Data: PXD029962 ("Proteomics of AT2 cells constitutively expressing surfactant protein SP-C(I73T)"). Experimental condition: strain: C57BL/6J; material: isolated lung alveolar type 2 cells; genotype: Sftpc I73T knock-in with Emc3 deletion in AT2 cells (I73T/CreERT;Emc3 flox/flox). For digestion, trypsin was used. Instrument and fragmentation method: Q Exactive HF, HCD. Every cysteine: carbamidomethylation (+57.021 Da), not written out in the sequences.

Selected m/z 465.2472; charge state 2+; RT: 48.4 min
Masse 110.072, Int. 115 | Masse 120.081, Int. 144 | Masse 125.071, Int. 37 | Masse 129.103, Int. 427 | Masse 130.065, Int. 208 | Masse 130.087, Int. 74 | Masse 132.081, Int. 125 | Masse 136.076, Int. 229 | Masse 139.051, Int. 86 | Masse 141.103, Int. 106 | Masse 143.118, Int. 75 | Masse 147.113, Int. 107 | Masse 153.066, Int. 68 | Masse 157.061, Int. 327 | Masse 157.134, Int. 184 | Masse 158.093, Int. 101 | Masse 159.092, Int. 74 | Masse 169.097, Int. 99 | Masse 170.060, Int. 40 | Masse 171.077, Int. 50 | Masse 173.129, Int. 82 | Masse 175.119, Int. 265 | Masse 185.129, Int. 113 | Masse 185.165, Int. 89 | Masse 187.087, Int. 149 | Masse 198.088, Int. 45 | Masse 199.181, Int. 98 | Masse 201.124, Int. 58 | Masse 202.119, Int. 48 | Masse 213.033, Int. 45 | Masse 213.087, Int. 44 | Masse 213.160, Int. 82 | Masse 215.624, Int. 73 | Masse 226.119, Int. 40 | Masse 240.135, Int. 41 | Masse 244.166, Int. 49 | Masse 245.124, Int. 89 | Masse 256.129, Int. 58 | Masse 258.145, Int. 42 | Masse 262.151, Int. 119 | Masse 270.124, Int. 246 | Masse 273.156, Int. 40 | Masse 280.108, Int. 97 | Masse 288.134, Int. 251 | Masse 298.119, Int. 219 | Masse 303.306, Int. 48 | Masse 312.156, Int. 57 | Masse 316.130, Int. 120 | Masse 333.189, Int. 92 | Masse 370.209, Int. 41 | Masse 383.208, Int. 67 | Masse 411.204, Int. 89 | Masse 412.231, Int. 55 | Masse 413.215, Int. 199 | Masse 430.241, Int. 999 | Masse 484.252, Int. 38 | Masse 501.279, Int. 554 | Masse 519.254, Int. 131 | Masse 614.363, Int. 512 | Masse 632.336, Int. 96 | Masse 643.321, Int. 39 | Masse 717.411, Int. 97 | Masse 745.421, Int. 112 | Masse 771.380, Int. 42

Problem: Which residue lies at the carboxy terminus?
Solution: Arginine (R).

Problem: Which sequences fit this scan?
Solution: EWLAPASR
ID confidence: 99%
Alternative assignments: none found

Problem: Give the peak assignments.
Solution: 430.241 -> y4 | 501.279 -> y5 | 614.363 -> y6 | 175.119 -> y1 | 288.134 -> a2 | 298.119 -> b2-H2O | 413.215 -> y4-NH3 | 157.134 -> internal-LA-CO | 316.130 -> b2 | 262.151 -> y2 | 185.129 -> internal-LA | 141.103 -> internal-AP-CO | 158.093 -> y1-NH3 | 169.097 -> internal-AP | 333.189 -> y3 | 245.124 -> y2-NH3 | 411.204 -> b3-H2O | 159.092 -> immonium W | 215.624 -> y4²⁺ | 256.129 -> internal-PAS | 412.231 -> y4-H2O | 240.135 -> internal-APA | 484.252 -> y5-NH3

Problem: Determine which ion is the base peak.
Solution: Ion y4 is the peak at m/z 430.241: the last 4 residues (PASR), charge 1+.

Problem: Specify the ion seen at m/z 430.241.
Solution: The ion y4 gives the peak at m/z 430.241; it corresponds to the last 4 residues (PASR), charge 1+.